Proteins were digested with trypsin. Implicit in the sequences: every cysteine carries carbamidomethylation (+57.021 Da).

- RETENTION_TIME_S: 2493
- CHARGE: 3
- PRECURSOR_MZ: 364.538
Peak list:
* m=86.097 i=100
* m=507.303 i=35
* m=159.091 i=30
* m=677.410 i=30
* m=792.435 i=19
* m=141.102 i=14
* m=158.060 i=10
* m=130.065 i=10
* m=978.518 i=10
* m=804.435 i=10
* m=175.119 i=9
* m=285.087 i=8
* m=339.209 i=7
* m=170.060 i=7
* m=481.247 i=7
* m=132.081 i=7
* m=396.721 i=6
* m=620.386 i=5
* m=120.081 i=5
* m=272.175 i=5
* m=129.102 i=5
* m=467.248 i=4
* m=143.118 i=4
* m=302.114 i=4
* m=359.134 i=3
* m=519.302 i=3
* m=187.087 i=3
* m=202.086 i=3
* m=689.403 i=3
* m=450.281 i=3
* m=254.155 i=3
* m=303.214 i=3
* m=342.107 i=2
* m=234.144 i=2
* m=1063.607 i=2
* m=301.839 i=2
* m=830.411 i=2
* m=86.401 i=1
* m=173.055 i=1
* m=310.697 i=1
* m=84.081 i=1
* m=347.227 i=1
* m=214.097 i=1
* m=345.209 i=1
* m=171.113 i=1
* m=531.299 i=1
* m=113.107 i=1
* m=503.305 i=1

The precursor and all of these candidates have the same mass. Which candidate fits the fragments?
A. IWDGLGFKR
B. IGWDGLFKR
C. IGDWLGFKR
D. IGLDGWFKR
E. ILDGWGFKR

The answer is A. A count of matched b and y ions gives 12 for A, 7 for B, 9 for C, 5 for D and 6 for E.

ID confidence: 99%
Annotation: 175.119 is y(1), 303.214 is y(2), 450.281 is y(3), 507.303 is y(4), 254.155 is y(4)(2+), 620.386 is y(5), 310.697 is y(5)(2+), 677.410 is y(6), 339.209 is y(6)(2+), 792.435 is y(7), 396.721 is y(7)(2+), 978.518 is y(8), 481.247 is y(8)-17(2+), 272.175 is a(2), 143.118 is internal-GL-28, 171.113 is internal-GL, 173.055 is internal-DG, 302.114 is internal-WD, 359.134 is internal-WDG, 84.081 is imm(K-17), 86.097 is imm(L/I), 120.081 is imm(F), 159.091 is imm(W)